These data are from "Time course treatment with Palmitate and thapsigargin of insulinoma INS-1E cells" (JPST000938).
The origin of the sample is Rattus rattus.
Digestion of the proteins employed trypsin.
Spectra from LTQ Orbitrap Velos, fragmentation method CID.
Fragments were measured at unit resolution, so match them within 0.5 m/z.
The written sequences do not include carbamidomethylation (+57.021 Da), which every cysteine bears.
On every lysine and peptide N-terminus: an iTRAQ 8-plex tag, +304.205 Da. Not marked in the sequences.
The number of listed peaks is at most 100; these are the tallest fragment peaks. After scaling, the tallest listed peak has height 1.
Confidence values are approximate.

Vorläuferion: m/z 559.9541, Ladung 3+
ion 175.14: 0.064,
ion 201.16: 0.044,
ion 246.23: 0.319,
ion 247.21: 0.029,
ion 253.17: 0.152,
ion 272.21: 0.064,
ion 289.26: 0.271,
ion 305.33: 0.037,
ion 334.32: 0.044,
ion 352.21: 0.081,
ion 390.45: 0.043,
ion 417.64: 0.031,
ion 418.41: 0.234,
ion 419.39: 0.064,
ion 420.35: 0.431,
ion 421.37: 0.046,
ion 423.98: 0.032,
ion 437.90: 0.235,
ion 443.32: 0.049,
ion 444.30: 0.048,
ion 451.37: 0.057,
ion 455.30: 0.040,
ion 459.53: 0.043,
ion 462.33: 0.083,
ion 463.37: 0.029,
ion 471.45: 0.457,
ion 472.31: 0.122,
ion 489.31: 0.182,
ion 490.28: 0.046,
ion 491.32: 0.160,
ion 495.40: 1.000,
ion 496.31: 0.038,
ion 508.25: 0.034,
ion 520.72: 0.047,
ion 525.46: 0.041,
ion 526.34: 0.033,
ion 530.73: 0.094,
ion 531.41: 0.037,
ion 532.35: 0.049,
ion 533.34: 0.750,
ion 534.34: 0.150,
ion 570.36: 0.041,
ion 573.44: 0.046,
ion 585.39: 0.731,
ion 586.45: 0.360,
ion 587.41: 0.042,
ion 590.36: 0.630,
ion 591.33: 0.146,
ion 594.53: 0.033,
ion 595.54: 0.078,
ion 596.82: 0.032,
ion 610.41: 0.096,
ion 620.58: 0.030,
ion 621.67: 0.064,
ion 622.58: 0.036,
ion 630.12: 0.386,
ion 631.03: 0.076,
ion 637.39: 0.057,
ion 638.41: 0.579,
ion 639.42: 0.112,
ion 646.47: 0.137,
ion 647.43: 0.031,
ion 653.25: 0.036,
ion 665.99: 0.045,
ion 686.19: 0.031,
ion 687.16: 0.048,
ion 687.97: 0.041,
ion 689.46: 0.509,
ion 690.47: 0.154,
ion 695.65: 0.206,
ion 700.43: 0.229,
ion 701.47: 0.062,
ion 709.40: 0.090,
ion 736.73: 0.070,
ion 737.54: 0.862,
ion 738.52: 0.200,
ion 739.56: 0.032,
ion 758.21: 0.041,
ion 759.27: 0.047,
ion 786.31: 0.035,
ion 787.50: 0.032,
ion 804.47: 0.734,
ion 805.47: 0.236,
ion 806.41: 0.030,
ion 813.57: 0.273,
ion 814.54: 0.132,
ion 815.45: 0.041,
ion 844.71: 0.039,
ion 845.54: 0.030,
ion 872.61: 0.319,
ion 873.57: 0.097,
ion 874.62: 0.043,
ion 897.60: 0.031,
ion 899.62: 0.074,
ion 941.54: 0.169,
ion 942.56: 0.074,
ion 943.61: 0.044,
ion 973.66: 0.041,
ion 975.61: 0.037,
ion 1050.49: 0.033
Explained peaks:
175.14 → y1
289.26 → y2
418.41 → y3
489.31 → y4
590.36 → y5
689.46 → y6
804.47 → y7
941.54 → y8
471.45 → y8(2+)
594.53 → y10(2+)
630.12 → y11(2+)
420.35 → b1
491.32 → b2
246.23 → b2(2+)
638.41 → b3
737.54 → b4
437.90 → b5(2+)
495.40 → b6(2+)
595.54 → b8(2+)
695.65 → b10(2+)
272.21 → y2-NH3
462.33 → y8-H2O(2+)
610.41 → a3
419.39 → y3 M+1
421.37 → b1 M+1
490.28 → y4 M+1
591.33 → y5 M+1
639.42 → b3 M+1
690.47 → y6 M+1
738.52 → b4 M+1
805.47 → y7 M+1
942.56 → y8 M+1
Proposed sequence: DAFVHDVTAENR - 99%
Chemical formula: C65[13C]7H112N21[15N]O24
Calculated monoisotopic mass: 1676.8425 Da
Precursor mass error: -1.2 ppm
Intensity explained: 60%
Bonds covered: 11 of 11
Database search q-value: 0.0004
Protein match: Gamma-aminobutyric acid receptor subunit theta (Gabrq, A6KSY1)
Precursor neutral mass: 1676.840 Da